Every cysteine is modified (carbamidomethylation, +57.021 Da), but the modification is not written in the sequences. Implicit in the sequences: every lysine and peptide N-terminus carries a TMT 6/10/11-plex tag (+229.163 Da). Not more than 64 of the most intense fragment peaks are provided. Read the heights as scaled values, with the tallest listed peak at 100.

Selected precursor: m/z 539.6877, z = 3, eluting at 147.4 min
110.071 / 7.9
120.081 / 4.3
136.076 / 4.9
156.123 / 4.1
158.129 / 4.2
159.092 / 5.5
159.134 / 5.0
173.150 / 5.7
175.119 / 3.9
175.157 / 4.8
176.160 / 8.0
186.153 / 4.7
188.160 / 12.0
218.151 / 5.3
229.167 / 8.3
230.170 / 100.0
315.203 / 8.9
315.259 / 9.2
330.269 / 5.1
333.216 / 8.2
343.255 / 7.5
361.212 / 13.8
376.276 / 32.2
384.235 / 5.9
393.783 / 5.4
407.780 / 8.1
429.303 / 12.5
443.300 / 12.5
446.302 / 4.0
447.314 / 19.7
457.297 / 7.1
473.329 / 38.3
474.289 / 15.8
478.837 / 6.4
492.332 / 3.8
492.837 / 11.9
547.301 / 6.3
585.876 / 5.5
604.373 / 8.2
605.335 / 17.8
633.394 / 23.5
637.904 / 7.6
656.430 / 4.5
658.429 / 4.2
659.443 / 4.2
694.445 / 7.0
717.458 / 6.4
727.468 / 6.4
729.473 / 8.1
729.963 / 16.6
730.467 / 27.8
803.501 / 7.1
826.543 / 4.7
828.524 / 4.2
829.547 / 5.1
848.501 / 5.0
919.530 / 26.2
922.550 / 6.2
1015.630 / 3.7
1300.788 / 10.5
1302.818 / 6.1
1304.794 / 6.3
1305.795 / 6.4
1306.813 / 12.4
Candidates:
* LNKAVWAK, 0.99
PTMs: only the fixed ones | Calculated monoisotopic mass: 1616.0382 Da | Precursor mass error: +1.9 ppm | Taxon: Mus musculus | Order taken from the database: none
Ion assignments:
110.071 / 7.9 (n/a)
120.081 / 4.3 (n/a)
136.076 / 4.9 (n/a)
156.123 / 4.1 (n/a)
158.129 / 4.2 (n/a)
159.092 / 5.5 (imm(W))
159.134 / 5.0 (n/a)
173.150 / 5.7 (n/a)
175.119 / 3.9 (n/a)
175.157 / 4.8 (n/a)
176.160 / 8.0 (n/a)
186.153 / 4.7 (n/a)
188.160 / 12.0 (n/a)
218.151 / 5.3 (n/a)
229.167 / 8.3 (n/a)
230.170 / 100.0 (whole tag)
315.203 / 8.9 (n/a)
315.259 / 9.2 (a1)
330.269 / 5.1 (n/a)
333.216 / 8.2 (n/a)
343.255 / 7.5 (b1)
361.212 / 13.8 (n/a)
376.276 / 32.2 (y1)
384.235 / 5.9 (n/a)
393.783 / 5.4 (n/a)
407.780 / 8.1 (b3(2+))
429.303 / 12.5 (a2)
443.300 / 12.5 (b4(2+))
446.302 / 4.0 (n/a)
447.314 / 19.7 (y2)
457.297 / 7.1 (b2)
473.329 / 38.3 (n/a)
474.289 / 15.8 (n/a)
478.837 / 6.4 (n/a)
492.332 / 3.8 (n/a)
492.837 / 11.9 (b5(2+))
547.301 / 6.3 (n/a)
585.876 / 5.5 (b6(2+))
604.373 / 8.2 (n/a)
605.335 / 17.8 (n/a)
633.394 / 23.5 (y3)
637.904 / 7.6 (y7(2+))
656.430 / 4.5 (n/a)
658.429 / 4.2 (n/a)
659.443 / 4.2 (n/a)
694.445 / 7.0 (n/a)
717.458 / 6.4 (n/a)
727.468 / 6.4 (n/a)
729.473 / 8.1 (n/a)
729.963 / 16.6 (n/a)
730.467 / 27.8 (n/a)
803.501 / 7.1 (y5)
826.543 / 4.7 (n/a)
828.524 / 4.2 (n/a)
829.547 / 5.1 (n/a)
848.501 / 5.0 (n/a)
919.530 / 26.2 (n/a)
922.550 / 6.2 (n/a)
1015.630 / 3.7 (n/a)
1300.788 / 10.5 (n/a)
1302.818 / 6.1 (n/a)
1304.794 / 6.3 (n/a)
1305.795 / 6.4 (n/a)
1306.813 / 12.4 (n/a)

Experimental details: Sample from Mus musculus. Conditions of this sample: strain: C3H/10T1/2; material: cell lysate; extract: 4xS1m aptamer RNA pulldown, RNase A eluate. Digestion of the proteins employed trypsin. MS instrument: LTQ Orbitrap Elite | fragmentation: HCD.